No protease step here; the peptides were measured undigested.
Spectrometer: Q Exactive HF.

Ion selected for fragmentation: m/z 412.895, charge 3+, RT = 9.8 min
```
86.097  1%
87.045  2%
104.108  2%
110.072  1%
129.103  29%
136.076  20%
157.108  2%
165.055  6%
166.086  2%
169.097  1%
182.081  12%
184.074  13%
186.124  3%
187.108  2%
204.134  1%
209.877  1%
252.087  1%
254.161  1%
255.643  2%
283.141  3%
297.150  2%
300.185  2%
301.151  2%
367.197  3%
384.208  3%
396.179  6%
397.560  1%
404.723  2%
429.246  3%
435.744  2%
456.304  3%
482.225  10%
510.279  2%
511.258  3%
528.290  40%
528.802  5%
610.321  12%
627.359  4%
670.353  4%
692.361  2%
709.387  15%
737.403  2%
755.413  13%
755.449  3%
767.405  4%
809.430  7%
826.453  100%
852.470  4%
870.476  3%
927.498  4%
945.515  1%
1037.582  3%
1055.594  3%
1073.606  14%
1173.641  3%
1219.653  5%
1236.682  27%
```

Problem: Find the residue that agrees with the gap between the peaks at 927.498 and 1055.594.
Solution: The spacing of 128.096 matches lysine (K), whose residue mass is 128.095.

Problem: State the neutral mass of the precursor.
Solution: Evaluating 3 × (m/z − 1.00728) gives 1235.663 Da.

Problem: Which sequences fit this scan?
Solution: {"RQKDVKDGKY": "99%"}

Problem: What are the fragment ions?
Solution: y1 at 182.081; y3 at 367.197; y4 at 482.225; y5 at 610.321; y6 at 709.387; b4 at 528.290; b5 at 627.359; b6 at 755.449; b7 at 870.476; b7++ at 435.744; b8 at 927.498; b9 at 1055.594; y5-NH3++ at 297.150; y6-NH3 at 692.361; b4-H2O at 510.279; b4-NH3 at 511.258; b4-H2O++ at 255.643; b7-H2O at 852.470; b9-H2O at 1037.582; int(KDG) at 301.151; int(KDGK) at 429.246; imm(Y) at 136.076

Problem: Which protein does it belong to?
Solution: Small ribosomal subunit protein uS13 (RPS18, P62269), residues 86 to 95.

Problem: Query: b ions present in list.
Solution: b4, b5, b6, b7, b8 and b9.